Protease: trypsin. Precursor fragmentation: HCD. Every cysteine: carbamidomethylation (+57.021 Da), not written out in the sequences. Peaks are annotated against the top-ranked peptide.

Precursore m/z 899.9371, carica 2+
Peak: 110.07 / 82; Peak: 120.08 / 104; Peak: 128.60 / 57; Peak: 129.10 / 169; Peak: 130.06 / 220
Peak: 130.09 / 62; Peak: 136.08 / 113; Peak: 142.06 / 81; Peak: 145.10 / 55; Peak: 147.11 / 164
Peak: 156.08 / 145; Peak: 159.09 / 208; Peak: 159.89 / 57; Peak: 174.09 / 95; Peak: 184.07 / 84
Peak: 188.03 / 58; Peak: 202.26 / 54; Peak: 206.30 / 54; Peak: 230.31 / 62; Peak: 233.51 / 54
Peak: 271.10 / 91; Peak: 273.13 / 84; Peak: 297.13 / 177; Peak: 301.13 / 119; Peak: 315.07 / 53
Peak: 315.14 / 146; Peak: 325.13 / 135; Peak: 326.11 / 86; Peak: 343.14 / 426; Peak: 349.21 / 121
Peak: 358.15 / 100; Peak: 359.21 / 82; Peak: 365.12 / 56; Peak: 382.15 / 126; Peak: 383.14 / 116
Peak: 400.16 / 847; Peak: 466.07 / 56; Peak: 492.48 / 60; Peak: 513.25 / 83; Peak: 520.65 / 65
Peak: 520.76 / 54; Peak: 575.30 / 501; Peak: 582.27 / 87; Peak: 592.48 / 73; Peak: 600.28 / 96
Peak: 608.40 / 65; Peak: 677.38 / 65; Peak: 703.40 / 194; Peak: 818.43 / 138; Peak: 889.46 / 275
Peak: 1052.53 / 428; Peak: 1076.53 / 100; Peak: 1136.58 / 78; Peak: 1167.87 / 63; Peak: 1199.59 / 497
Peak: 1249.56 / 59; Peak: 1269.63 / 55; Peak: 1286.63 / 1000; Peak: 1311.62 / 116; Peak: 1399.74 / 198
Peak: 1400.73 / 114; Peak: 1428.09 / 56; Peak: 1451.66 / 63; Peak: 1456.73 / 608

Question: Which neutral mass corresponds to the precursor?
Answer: The calculation (m/z − 1.00728) × 2 returns 1797.860 Da.

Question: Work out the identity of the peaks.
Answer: [(120.08, "imm F"), (129.10, "y1-H2O"), (130.09, "y1-NH3"), (136.08, "imm Y"), (147.11, "y1"), (159.09, "imm W"), (315.14, "a2"), (325.13, "b2-H2O"), (326.11, "b2-NH3"), (343.14, "b2"), (349.21, "y3"), (382.15, "b3-H2O"), (383.14, "b3-NH3"), (400.16, "b3"), (513.25, "b4"), (575.30, "y5"), (582.27, "b5-H2O"), (600.28, "b5"), (703.40, "y6"), (818.43, "y7"), (889.46, "y8"), (1052.53, "y9"), (1199.59, "y10"), (1286.63, "y11"), (1456.73, "y13")]

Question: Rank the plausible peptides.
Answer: (ac)-NWGLSFYADKPETTK
Confidence: 0.99

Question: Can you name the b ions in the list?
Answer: b2, b3, b4 and b5.

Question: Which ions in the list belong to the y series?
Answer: y1, y3, y5, y6, y7, y8, y9, y10, y11 and y13.

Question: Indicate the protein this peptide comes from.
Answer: Alpha-1-acid glycoprotein 2 (ORM2, P19652), residues 139 to 153.